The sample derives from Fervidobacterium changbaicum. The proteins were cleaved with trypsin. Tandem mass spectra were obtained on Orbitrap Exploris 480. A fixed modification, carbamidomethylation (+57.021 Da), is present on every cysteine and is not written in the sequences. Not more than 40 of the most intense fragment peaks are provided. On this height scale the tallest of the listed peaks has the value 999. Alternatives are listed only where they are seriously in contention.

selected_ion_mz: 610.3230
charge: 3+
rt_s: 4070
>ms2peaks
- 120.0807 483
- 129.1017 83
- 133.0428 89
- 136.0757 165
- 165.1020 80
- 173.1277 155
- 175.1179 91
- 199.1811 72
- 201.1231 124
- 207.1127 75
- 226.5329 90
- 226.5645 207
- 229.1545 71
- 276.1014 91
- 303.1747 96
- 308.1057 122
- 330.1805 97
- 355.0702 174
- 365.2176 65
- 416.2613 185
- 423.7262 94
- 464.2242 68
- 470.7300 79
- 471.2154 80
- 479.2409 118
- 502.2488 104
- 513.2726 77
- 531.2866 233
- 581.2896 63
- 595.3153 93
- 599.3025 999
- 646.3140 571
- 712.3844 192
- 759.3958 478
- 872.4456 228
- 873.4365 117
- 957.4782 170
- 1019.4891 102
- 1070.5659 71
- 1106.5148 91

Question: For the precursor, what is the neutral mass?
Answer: 1827.947 Da, calculated as (m/z − 1.00728) × 3.

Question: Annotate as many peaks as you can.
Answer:
y1 175.1179
y3 303.1747
y4 416.2613
y5 531.2866
y6 646.3140
y7 759.3958
b5 595.3153
b8 957.4782
b8++ 479.2409
b9 1070.5659
y5-H2O 513.2726
b4-H2O 464.2242
b8-NH3++ 470.7300
imm Y 136.0757

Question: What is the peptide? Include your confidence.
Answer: SEKHIYAQIIDDIAGR
Confidence: 99%
Could also be: none found
Probably mixed in: LSFCLPPEEK [z=2] - b2 201.1231, y4 502.2488, y5 599.3025, y6 712.3844, y8 1019.4891, y9 1106.5148